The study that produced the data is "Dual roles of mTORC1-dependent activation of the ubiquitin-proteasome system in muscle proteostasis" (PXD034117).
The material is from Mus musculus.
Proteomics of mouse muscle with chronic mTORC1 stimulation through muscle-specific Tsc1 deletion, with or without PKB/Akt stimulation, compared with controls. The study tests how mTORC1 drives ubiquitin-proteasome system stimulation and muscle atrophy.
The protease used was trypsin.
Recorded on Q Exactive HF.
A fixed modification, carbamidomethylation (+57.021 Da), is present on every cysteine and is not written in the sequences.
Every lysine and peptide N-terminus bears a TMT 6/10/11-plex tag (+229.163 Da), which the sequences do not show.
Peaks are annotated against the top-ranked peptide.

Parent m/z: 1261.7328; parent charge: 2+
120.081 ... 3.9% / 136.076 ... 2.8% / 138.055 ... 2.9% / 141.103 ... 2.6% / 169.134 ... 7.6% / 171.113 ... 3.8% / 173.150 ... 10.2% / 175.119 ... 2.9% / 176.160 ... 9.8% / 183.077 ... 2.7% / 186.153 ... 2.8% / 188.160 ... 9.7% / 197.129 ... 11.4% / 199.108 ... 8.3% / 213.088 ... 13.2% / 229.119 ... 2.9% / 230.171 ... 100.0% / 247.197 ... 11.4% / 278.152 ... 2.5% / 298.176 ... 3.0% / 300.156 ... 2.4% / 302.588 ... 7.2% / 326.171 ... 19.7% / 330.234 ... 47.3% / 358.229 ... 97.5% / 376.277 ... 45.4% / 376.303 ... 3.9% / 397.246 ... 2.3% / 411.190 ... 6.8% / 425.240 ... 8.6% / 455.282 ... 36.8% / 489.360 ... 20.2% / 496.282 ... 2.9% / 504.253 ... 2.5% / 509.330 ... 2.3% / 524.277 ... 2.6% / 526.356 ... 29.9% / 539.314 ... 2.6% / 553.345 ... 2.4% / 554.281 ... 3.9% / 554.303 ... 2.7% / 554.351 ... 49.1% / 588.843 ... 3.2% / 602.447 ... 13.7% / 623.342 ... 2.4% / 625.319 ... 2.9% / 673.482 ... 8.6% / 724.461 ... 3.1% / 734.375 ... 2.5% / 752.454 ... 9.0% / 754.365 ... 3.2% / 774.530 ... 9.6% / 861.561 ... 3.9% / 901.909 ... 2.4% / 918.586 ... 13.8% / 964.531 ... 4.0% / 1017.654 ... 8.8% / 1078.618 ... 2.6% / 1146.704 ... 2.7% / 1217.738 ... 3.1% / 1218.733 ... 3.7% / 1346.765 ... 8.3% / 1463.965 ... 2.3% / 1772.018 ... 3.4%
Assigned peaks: internal PV-CO 169.134; internal PT-CO 171.113; internal PV 197.129; internal PT 199.108; internal PD 213.088; internal DL 229.119; whole tag 230.171; internal VPT 298.176; internal VEA 300.156; internal PDL 326.171; a1 330.234; b1 358.229; y1 376.277; internal PTPD 411.190; internal PDLV 425.240; b2 455.282; y2 489.360; a3 526.356; internal PDLVE 554.281; b3 554.351; y3 602.447; internal PTPDLV 623.342; internal PDLVEA 625.319; y4 673.482; a5 724.461; b5 752.454; y5 774.530; y6 861.561; y7 918.586; b7 964.531; y8 1017.654; y9 1146.704; y10 1217.738; y10 iso1 1218.733; y11 1346.765
Candidate: QPVPTPDLVEAEVGSTALLK
How sure: 99%
Modifications: only the fixed ones
Molecular formula: C108[13C]8H194N24[15N]2O35
Error: +4.0 ppm
Cleavages seen: 16 of 19
From protein: Cell surface glycoprotein MUC18 (Mcam, Q8R2Y2)
Residues: 30-49